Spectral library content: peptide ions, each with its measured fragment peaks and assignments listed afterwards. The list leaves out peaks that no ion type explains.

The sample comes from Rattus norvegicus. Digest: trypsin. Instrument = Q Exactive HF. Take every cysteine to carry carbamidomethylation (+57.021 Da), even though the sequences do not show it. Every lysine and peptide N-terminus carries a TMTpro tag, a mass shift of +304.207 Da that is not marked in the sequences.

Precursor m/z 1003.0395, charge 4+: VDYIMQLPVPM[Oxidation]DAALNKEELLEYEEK
136.076 4 imm. Y
169.133 10 int(PV-CO)
197.128 4 int(PV)
245.095 4 int(PM[Oxidation])
260.107 16 int(MQ)
305.214 4 whole tag
360.122 7 int(PM[Oxidation]D)
404.283 4 b1+
431.159 5 int(PM[Oxidation]DA)
451.320 14 y1+
502.197 4 int(PM[Oxidation]DAA)
519.310 12 b2+
580.363 14 y2+
682.374 43 b3+
691.395 2 y3-H2O+
709.406 14 y3+
767.463 6 a4+
795.457 100 b4+
872.469 15 y4+
926.497 41 b5+
983.501 2 y5-H2O+
1026.561 5 a6+
1054.557 45 b6+
1114.596 9 y6+
1167.641 32 b7+
1227.680 6 y7+
1356.724 4 y8+
1363.762 6 b9+
1485.766 3 y9+
1745.935 5 y24++
1918.069 5 y10+
2032.110 10 y11+
2145.195 8 y12+
2216.232 8 y13+
2287.266 10 y14+
2402.296 6 y15+
2582.385 36 y17-CH4SO+
2628.369 9 y17-H2O+
2646.383 46 y17+
2778.507 10 y19-CH4SO+
2824.493 2 y19-H2O+
Confidence in the match: very strong

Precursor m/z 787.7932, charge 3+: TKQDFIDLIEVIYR
120.081 3 imm. F
136.076 3 imm. Y
175.119 8 y1+
305.214 3 whole tag
321.156 3 y2-NH3+
338.182 2 y2+
406.262 3 b1+
451.266 2 y3+
550.335 8 y4+
679.378 5 y5+
792.461 4 y6+
838.563 2 b2+
905.542 27 y7+
966.623 2 b3+
1020.572 11 y8+
1081.649 18 b4+
1133.656 5 y9+
1200.723 2 a5+
1228.718 8 b5+
1280.725 22 y10+
1341.802 4 b6+
1395.753 6 y11+
1456.829 22 b7+
1506.784 2 y12-NH3+
1523.810 4 y12+
1569.914 12 b8+
1682.996 6 b9+
1911.113 3 b11+
1956.113 4 y13+
2361.368 100 precursor+
Confidence in the match: very strong